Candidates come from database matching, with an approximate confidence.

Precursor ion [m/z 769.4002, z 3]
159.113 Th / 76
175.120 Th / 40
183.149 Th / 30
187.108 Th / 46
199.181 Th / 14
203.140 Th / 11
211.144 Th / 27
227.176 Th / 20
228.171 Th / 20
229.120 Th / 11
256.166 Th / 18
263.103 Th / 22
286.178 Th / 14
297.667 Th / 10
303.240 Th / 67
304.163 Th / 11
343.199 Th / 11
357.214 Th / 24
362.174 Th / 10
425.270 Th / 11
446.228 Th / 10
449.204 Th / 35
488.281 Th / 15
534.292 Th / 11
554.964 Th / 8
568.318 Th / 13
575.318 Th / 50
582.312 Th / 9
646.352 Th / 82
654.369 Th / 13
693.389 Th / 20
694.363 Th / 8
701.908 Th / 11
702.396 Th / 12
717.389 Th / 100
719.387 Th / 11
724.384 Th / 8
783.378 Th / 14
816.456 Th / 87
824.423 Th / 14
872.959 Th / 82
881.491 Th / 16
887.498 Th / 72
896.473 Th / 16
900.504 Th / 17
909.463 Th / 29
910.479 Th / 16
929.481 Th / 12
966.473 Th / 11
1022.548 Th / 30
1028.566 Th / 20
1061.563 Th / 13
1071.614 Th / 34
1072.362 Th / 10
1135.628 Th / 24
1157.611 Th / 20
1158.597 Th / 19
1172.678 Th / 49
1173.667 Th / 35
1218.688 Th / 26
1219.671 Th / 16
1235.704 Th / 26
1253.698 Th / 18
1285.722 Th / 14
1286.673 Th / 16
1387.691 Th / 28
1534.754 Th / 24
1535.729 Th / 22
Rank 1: SVFDIPIFTEEFLNHSK[+56.0262]AR
Posterior probability: 85%
Mods: propionylation on K17
Calculated monoisotopic mass: 2305.1743 Da
Error: +1.9 ppm
Measured neutral mass: 2305.179 Da
Ions assigned: a2 (159.113); y1 (175.120); b2 (187.108); int SK[+56.0262]A (343.199); int VFD (362.174); b4 (449.204); y5 (654.369); y11^2 (694.363); y13^2 (824.423); y14^2 (872.959); y7 (881.491); y15^2 (929.481); y8 (1028.566); y9 (1157.611); y10 (1286.673); y11 (1387.691); y12 (1534.754)

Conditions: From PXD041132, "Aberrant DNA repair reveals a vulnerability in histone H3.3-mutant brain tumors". Biological source: Homo sapiens. Sample conditions: run type: blank. Cleavage enzyme: trypsin. Fragment spectra were generated by HCD and measured on Q Exactive HF.